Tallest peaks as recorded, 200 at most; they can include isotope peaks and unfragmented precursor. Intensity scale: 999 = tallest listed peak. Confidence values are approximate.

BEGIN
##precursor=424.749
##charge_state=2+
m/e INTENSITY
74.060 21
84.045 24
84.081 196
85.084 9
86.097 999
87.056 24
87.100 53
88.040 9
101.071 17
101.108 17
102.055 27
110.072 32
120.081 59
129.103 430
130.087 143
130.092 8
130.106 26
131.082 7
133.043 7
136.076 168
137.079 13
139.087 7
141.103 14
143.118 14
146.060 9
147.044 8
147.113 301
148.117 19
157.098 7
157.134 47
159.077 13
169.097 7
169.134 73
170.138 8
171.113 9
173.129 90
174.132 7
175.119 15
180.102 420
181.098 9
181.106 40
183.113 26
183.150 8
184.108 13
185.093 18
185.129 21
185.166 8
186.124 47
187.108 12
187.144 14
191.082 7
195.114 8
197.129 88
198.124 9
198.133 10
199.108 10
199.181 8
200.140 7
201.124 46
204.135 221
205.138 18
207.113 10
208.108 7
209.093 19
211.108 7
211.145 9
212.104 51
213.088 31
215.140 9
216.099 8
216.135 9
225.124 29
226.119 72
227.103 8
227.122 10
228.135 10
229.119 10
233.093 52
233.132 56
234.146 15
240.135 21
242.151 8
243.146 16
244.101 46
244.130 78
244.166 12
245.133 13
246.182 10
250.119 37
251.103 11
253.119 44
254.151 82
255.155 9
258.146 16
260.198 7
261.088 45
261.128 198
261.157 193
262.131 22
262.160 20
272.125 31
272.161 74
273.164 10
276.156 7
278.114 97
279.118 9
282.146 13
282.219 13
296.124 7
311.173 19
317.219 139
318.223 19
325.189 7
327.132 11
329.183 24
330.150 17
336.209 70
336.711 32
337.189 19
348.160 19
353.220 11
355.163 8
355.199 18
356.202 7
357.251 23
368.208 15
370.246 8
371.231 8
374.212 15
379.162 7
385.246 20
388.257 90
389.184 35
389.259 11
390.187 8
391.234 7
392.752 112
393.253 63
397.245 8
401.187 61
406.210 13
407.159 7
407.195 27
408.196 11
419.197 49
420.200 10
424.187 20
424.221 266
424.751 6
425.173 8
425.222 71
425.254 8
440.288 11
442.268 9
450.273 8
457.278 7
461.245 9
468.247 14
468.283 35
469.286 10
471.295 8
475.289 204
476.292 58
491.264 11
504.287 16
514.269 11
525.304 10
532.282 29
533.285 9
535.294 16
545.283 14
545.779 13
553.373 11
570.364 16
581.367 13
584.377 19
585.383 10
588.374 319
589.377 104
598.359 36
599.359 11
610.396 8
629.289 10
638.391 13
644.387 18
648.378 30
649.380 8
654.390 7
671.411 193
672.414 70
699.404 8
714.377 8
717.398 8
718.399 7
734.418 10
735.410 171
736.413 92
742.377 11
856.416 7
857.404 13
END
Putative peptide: IM(ox)ISALGK, 99%
Modifications: oxidation on M2; Theoretical neutral mass: 847.4837 Da; Bonds covered: 7 of 7
Peak labels: y1 147.113 | y2 204.135 | y3 317.219 | y4 388.257 | y5 475.289 | y6 588.374 | y7 735.410 | y7^2 368.208 | b2 261.128 | b3 374.212 | b4 461.245 | b5 532.282 | y1-H2O 129.103 | y1-NH3 130.087 | y2-H2O 186.124 | y2-NH3 187.108 | y4-H2O 370.246 | y4-NH3 371.231 | y5-H2O 457.278 | y6-H2O 570.364 | y7-CH4SO 671.411 | y7-H2O 717.398 | y7-CH4SO^2 336.209 | b2-CH4SO 197.129 | b4-CH4SO 397.245 | b5-CH4SO 468.283 | b5-H2O 514.269 | b6-CH4SO 581.367 | b7-CH4SO 638.391 | a2 233.132 | a5 504.287 | p-CH4SO^2 392.752 | p^2 424.751 | internal SA-CO 131.082 | internal LG-CO 143.118 | internal AL-CO 157.134 | internal SA 159.077 | internal LG 171.113 | internal IS-CO 173.129 | internal IS-H2O 183.113 | internal AL 185.129 | internal IS 201.124 | internal ALG 242.151 | internal ISA-H2O 254.151 | internal ISA 272.161 | internal SALG 329.183 | internal M(ox)IS-H2O 330.150 | internal M(ox)IS 348.160 | internal ISAL 385.246 | internal M(ox)ISA 419.197 | imm. K-NH3 84.081 | imm. L/I 86.097 | imm. K 101.108 | imm. K-NH3 13C 85.084 | imm. L/I 13C 87.100 | y1-H2O 13C 130.106 | y1 13C 148.117 | internal IS-CO 13C 174.132 | b2-CH4SO 13C 198.133 | y2 13C 205.138 | internal ISA-H2O 13C 255.155 | b2 13C 262.131 | internal ISA 13C 273.164 | y3 13C 318.223 | y7-CH4SO^2 13C 336.711 | y4 13C 389.259 | p-CH4SO^2 13C 393.253 | internal M(ox)ISA 13C 420.200 | b5-CH4SO 13C 469.286 | y5 13C 476.292 | b5 13C 533.285 | y6 13C 589.377 | y7-CH4SO 13C 672.414 | y7-H2O 13C 718.399 | y7 13C 736.413

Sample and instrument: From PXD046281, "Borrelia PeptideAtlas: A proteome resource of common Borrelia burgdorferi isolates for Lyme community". The sample material stems from Borreliella burgdorferi. Sample conditions: run type: fraction series; strain: B31-5A4; extract: total proteome, high pH reversed-phase fractionation; fraction: fraction 11.